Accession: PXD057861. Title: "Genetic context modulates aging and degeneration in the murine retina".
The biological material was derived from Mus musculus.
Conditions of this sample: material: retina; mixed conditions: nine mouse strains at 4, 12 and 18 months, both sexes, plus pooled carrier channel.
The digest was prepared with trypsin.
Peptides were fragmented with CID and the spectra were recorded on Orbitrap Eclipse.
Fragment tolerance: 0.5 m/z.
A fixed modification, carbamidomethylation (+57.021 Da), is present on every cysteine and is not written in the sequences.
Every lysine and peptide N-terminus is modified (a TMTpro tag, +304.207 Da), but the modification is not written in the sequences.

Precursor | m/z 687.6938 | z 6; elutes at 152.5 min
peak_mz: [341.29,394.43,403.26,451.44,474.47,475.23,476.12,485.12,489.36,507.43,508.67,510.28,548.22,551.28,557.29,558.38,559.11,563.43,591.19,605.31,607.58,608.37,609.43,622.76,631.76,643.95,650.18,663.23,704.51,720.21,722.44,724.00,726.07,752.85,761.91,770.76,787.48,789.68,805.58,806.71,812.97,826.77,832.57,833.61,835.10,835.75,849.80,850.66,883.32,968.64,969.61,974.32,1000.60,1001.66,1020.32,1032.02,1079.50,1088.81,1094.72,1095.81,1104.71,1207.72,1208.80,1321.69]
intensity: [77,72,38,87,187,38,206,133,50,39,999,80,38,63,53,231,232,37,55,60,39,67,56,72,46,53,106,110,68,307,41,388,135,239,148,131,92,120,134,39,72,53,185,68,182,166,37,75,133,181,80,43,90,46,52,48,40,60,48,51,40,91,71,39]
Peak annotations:
m/z 451.44: y(1)
m/z 508.67: y(2)
m/z 607.58: y(3)
m/z 722.44: y(4)
m/z 850.66: y(5)
m/z 474.47: y(6)++
m/z 558.38: y(8)++
m/z 752.85: y(11)++
m/z 974.32: y(15)++
m/z 805.58: b(5)
m/z 968.64: b(6)
m/z 485.12: b(6)++
m/z 720.21: b(10)++
m/z 770.76: b(11)++
m/z 832.57: y(5)-H2O
m/z 1000.60: y(7)-H2O
m/z 787.48: b(5)-H2O
m/z 1207.72: b(18)-H2O++
m/z 806.71: b(5) iso1
m/z 969.61: b(6) iso1
Likeliest peptide: LGDNTYPFLLTFPDYLPCSVM(+15.99)LQPAPQDVGK
Posterior probability: 98%
PTMs: oxidation on M21
Chemical formula: C177[13C]14H292N38[15N]4O54S2
Matched intensity: 48%
Bonds covered: 13 of 30
From protein: S-arrestin (Sag, P20443)
Residues: 112-142
Measured neutral mass: 4120.119 Da
Residues the ladder does not order: L1-T5, P7-L10, F12-L16, P17-V20, M21-Q23, P24-A25